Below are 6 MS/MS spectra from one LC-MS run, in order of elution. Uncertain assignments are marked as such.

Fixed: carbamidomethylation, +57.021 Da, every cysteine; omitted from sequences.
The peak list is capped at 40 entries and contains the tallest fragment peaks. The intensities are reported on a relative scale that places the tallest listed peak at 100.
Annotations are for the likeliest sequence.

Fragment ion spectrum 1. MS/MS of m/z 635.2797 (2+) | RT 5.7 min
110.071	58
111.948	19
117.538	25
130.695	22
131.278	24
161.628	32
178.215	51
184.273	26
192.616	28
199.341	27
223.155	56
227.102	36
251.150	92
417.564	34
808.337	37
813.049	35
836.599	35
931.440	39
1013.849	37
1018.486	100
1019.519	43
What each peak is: none
Sequence: no peptide assigned
Measured neutral mass: 1268.545 Da

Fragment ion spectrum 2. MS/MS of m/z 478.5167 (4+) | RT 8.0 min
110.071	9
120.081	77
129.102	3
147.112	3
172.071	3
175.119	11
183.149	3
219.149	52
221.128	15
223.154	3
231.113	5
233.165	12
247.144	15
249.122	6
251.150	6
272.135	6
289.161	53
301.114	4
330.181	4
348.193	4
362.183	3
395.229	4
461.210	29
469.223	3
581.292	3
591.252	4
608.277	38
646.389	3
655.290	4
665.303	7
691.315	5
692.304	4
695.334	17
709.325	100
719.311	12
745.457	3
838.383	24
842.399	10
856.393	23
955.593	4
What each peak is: none
Sequence: unidentified
Measured neutral mass: 1910.038 Da
Part of the spectrum fits: VFTFGDNR (2+), giving y1 175.12, b2 247.14, y2 289.16, b3 348.19, y4 461.21, y5 608.28, y6 709.33, y7 856.39

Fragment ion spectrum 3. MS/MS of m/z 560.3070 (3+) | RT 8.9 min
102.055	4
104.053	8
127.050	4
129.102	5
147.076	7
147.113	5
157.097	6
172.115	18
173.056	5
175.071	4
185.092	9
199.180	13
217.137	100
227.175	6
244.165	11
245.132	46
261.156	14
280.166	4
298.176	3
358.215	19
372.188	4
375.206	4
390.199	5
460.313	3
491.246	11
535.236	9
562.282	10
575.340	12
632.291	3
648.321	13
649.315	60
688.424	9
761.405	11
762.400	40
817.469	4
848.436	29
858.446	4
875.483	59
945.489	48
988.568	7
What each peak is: none
Sequence: none found
Measured neutral mass: 1677.899 Da

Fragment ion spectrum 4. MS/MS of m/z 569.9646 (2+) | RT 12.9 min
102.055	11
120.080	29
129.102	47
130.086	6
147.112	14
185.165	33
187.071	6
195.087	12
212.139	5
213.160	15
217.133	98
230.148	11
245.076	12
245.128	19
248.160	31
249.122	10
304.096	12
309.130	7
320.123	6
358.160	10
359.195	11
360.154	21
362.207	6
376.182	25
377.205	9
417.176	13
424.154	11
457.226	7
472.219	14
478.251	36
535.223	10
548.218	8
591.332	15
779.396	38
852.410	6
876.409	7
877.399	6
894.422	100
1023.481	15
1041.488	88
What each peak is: none
Sequence: unassigned
Measured neutral mass: 1137.915 Da

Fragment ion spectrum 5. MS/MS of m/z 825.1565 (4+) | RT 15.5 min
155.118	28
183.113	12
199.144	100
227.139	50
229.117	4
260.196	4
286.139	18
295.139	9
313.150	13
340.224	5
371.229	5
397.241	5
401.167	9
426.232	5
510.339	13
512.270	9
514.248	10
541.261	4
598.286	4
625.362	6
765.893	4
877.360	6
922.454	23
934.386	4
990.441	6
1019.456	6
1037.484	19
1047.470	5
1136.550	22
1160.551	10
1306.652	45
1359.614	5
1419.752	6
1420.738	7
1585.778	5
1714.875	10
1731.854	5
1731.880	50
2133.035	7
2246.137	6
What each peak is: none
Sequence: unidentified
Measured neutral mass: 3296.597 Da

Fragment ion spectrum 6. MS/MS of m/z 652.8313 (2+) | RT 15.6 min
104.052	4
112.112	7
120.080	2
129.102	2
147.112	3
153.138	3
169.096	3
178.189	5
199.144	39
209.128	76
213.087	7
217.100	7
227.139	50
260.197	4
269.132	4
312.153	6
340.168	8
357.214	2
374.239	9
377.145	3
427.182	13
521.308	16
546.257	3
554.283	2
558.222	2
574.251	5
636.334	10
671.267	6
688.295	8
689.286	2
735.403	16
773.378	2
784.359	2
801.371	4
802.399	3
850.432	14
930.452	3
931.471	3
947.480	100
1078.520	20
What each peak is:
m/z 147.11: y1 +K
m/z 260.20: y2 +L
m/z 374.24: y3 +N
m/z 688.30: b6
m/z 801.37: b7 +I
m/z 129.10: y1-H2O
m/z 357.21: y3-NH3
m/z 671.27: b6-NH3
m/z 784.36: b7-NH3
m/z 104.05: immonium M
Sequence: ADLEMQIENLK via the M+1 peak - 35% or KDNESLRNSNK - 5%
The fragments do not clearly separate these candidates.
Measured neutral mass: 1303.648 Da (M+1 peak)

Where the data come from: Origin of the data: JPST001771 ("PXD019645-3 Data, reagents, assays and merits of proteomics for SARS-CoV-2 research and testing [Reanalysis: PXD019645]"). The study provides deep proteomes of cell line models used in SARS-CoV-2 research (Calu-3, Caco-2, ACE2-transfected A549, Vero E6) and follows proteome changes upon SARS-CoV-2 infection of Vero E6 cells. It also builds spectral libraries for DIA and PRM assays of viral proteins. The sample: material: cells. Enzymatic digestion was performed using trypsin. Run on Orbitrap Fusion Lumos.